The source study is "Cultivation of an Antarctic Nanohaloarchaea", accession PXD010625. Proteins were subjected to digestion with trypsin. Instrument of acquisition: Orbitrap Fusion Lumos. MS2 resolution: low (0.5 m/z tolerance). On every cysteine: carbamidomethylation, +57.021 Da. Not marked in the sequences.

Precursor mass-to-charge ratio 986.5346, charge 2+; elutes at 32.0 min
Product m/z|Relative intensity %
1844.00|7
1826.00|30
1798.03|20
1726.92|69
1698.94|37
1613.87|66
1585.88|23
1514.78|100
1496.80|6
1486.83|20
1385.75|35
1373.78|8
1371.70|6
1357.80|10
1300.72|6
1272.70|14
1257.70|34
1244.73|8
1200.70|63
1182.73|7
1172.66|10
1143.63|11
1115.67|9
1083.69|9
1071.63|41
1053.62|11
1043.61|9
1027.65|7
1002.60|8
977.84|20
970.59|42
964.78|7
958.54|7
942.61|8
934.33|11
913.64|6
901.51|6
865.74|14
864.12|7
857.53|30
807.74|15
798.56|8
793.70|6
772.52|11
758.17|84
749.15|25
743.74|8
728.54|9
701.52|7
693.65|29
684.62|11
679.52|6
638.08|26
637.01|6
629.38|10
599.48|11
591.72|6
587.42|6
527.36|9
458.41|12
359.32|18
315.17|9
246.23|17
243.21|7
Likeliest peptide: IETVREELTEGQEVLVK (confident, 99%)
Calculated mass: 1971.0524 Da | Matched intensity: 82% | Bonds covered: 13 of 16 | Neutral mass: 1971.055 Da | Order not shown by the fragments: I1-E2, T3-R5
Ion assignments:
ion	m/z
b_2	243.21
y_2	246.23
y_3	359.32
y_4	458.41
y_5	587.42
b_5	599.48
b_11++	629.38
b_12++	693.65
b_6	728.54
b_13++	758.17
y_7	772.52
b_14++	807.74
b_7	857.53
b_15++	864.12
y_15++	865.74
y_8	901.51
b_16++	913.64
a_8	942.61
b_8	970.59
precursor-H2O++	977.84
y_9	1002.60
a_9	1043.61
b_9-H2O	1053.62
b_9	1071.63
y_10	1115.67
a_10	1172.66
b_10-H2O	1182.73
b_10	1200.70
y_11	1244.73
b_11	1257.70
a_12	1357.80
y_12	1373.78
b_12	1385.75
a_13	1486.83
b_13-H2O	1496.80
b_13	1514.78
a_14	1585.88
b_14	1613.87
a_15	1698.94
b_15	1726.92
a_16	1798.03
b_16	1826.00